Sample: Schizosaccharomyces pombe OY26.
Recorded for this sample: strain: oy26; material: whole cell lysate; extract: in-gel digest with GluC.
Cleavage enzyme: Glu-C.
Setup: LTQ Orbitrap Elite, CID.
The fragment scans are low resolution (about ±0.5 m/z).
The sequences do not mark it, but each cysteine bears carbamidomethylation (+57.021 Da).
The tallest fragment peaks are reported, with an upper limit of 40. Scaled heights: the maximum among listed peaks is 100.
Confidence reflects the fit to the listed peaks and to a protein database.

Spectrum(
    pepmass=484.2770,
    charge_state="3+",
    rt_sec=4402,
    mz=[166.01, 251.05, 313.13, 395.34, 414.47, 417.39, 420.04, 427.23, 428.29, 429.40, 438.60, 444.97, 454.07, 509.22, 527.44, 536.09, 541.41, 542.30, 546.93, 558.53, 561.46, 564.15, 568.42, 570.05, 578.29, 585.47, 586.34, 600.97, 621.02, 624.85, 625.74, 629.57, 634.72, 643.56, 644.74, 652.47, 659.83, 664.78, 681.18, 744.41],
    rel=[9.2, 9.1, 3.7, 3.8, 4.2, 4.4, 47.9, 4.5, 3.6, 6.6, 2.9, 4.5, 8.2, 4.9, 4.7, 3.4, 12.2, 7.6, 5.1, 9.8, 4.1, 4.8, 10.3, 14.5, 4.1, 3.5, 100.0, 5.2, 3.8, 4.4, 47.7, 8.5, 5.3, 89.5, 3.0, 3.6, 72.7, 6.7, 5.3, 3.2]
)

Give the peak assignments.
{"y1": 166.01, "y2": 313.13, "y8^2": 420.04, "b4": 427.23, "b11^2": 541.41, "b12^2": 570.05, "y5-H2O": 578.29, "b13^2": 643.56}

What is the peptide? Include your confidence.
ARAKDAGGKILGFF
ID confidence: 99%

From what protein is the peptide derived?
Small ribosomal subunit protein uS8A (rps2201, P0CT58), residues 116 to 129.

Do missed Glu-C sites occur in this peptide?
No.

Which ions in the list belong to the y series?
y1, y2 and y8.